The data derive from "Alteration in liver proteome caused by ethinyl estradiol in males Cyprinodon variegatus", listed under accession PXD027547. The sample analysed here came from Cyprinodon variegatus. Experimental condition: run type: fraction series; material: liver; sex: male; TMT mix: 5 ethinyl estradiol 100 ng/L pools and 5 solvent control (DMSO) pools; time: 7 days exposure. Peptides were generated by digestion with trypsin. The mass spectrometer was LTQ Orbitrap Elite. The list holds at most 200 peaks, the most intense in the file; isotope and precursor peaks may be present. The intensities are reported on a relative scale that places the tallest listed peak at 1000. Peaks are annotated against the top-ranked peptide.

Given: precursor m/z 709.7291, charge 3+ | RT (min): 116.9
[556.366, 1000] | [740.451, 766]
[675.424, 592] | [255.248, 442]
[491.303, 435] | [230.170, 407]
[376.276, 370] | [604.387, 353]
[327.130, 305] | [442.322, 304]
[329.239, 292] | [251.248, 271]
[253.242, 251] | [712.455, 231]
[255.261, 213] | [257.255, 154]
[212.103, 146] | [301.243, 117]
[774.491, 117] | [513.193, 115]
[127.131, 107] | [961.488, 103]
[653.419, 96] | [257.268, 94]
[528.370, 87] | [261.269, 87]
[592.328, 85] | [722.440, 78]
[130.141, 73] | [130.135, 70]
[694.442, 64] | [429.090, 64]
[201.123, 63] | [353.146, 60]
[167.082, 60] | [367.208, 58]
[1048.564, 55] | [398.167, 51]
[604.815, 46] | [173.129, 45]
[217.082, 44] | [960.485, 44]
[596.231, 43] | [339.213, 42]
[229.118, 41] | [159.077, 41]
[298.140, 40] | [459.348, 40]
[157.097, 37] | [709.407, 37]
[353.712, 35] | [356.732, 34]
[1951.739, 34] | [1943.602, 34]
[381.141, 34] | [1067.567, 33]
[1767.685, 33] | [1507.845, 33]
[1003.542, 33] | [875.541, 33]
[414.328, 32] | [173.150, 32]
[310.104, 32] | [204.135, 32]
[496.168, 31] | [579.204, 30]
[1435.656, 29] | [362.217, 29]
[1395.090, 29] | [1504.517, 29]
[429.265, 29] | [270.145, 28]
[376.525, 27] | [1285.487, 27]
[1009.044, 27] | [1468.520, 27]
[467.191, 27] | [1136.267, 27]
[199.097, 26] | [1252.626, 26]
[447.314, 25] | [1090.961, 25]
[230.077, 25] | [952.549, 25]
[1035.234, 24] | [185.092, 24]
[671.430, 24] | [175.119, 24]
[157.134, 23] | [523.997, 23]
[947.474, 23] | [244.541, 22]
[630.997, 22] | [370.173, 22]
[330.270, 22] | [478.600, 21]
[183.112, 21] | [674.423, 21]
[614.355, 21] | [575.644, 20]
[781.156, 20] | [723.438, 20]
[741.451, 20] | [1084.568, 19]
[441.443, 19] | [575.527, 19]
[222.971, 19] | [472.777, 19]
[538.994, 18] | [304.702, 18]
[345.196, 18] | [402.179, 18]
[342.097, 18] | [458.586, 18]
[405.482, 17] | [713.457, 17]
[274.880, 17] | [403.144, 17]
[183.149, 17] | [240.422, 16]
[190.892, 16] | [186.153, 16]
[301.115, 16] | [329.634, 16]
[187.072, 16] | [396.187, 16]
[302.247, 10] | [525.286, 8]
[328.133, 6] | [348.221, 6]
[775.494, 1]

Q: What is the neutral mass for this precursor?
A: It is 2126.165 Da, since (m/z − 1.00728) × 3 gives that value.

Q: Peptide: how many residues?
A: Length: 16 residues.

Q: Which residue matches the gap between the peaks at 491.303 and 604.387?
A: With a residue mass of 113.084, leucine or isoleucine (L/I) matches the gap of 113.084.

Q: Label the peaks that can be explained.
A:
376.276	y1+ +K[+229.1629]
491.303	y2+ +D
604.387	y3+ +I
675.424	y4+ +A
774.491	y5+ +V
875.541	y6+ +T
329.239	b1+ +[+229.1629]-V
442.322	b2+ +L
556.366	b3+ +N
653.419	b4+ +P
740.451	b5+ +S
1252.626	b10+
429.265	y6-H2O++
722.440	b5-H2O+
1048.564	b8-H2O+
301.243	a1+
414.328	a2+
528.370	a3+
712.455	a5+
157.097	int PS-CO
159.077	int DA-CO
167.082	int PS-H2O
173.129	int TV-CO
183.112	int TV-H2O
185.092	int PS
187.072	int DA
201.123	int TV
212.103	int NP
217.082	int DT
229.118	int ID
230.077	int ND
301.115	int NDA
327.130	int PND
396.187	int NPSP
398.167	int PNDA
403.144	int DADT
513.193	int PNDAD
230.170	tag ion
127.131	reporter ion
130.135	reporter ion
130.141	reporter ion
302.247	a1+ M+1
328.133	int PND M+1
713.457	a5+ M+1
723.438	b5-H2O+ M+1
741.451	b5+ M+1
775.494	y5+ M+1

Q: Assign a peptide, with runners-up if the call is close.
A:
1. [+229.1629]-VLNPSPNDADTVAIDK[+229.1629], 0.99

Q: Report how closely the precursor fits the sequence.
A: Calc. m/z 709.7281, error +1.4 ppm.

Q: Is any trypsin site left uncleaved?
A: The peptide contains none.

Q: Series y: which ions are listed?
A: y1, y2, y3, y4, y5 and y6.

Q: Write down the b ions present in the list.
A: b1, b2, b3, b4, b5 and b10.